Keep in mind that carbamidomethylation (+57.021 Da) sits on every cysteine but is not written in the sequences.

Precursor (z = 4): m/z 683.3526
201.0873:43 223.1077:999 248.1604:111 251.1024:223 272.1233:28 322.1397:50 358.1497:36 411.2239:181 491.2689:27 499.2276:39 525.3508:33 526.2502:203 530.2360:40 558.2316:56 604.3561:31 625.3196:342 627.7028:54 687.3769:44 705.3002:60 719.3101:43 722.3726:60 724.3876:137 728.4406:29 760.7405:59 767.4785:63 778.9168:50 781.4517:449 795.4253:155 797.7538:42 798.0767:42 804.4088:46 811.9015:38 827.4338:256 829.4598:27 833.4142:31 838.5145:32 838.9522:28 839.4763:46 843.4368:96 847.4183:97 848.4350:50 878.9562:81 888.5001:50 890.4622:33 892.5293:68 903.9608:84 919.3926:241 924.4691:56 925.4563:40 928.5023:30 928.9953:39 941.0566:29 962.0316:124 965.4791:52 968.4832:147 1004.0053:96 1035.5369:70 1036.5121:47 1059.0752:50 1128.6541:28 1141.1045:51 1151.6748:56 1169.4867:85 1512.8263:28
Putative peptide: SYAEYGHFVDIRIAALEAVVDYTK - near certain, 99%
Elemental formula: C126H188N30O38
Monoisotopic mass: 2729.3701 Da
Mass error: +4.1 ppm
Explained intensity: 69%
Bond coverage: 17 of 23
From protein: Transcription initiation factor TFIID subunit 2 (TAF2, Q6P1X5)
Organism: Homo sapiens
Fragment annotation:
a2+ 223.11
y14++ 781.45
y5+ 625.32
y22+++ 827.43
b2+ 251.10
y4+ 526.25
y3+ 411.22
y7+ 795.43
b17++ 968.48
y6+ 724.39
y17++ 962.03
y2+ 248.16
b15++ 847.42
b18++ 1004.01
b10+ 1169.49
b16++ 903.96
y20+++ 760.74
y8+ 924.47
y16++ 888.50
b3+ 322.14
y19++ 1059.08
y18+++ 687.38
int(AE) 201.09
int(HFVD) 499.23
b14++ 811.90
int(YGH) 358.15

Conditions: Origin (species): Homo sapiens. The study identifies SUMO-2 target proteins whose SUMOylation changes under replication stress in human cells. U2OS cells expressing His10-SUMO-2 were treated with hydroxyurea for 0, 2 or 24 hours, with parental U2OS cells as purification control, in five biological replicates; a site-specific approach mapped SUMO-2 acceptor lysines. Proteins were proteolysed with trypsin. Precursor fragmentation: HCD.